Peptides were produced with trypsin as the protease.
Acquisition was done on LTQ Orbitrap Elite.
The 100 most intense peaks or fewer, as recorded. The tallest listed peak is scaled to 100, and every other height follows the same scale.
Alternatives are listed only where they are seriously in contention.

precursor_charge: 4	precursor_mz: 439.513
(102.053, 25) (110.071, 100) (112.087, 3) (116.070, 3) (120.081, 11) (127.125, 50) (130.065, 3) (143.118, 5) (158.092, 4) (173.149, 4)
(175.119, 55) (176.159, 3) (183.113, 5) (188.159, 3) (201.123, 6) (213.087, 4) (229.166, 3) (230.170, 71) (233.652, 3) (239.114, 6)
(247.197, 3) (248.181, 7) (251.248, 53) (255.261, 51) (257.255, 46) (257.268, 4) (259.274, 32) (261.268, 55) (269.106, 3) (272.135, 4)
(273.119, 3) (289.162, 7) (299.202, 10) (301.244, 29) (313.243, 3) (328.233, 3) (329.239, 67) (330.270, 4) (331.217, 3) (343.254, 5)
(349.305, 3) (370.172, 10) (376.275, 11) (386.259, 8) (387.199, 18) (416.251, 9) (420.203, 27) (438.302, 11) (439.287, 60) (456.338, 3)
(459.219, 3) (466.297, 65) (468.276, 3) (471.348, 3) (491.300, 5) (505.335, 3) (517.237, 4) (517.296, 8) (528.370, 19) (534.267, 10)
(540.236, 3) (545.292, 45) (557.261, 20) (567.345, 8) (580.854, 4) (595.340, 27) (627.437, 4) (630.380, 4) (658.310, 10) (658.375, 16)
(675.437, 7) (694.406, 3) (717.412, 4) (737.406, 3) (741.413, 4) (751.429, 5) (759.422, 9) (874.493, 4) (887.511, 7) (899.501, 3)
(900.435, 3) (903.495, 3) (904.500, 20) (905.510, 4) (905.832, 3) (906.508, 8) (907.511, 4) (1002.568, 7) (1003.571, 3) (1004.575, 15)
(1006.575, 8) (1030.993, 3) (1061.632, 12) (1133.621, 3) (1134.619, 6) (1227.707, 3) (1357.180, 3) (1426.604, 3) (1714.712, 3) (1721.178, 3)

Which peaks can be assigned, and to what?
110.071  imm H
112.087  imm R-NH3
120.081  imm F
127.125  reporter ion
158.092  y1-NH3
175.119  y1
230.170  intact tag
233.652  b2(2+)
272.135  y2-H2O
273.119  y2-NH3
301.244  a1
329.239  b1
370.172  y3-NH3
387.199  y3
466.297  b2
517.237  y4-NH3
528.370  internal GIK[+229.1629]
534.267  y4
567.345  a3
580.854  y8(2+)
595.340  b3
627.437  internal VGIK[+229.1629]
675.437  internal GIK[+229.1629]F
694.406  b4
717.412  internal K[+229.1629]FPD
751.429  b5
874.493  y5-NH3
1061.632  y7

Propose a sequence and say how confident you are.
* [+229.1629]-VHEVGIK[+229.1629]FPDR	99%

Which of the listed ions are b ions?
b1, b2, b3, b4 and b5.

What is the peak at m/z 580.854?
mz=580.854; ion=y8(2+); description=the last 8 residues (VGIKFPDR), charge 2+

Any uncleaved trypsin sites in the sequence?
1 in total, after K7.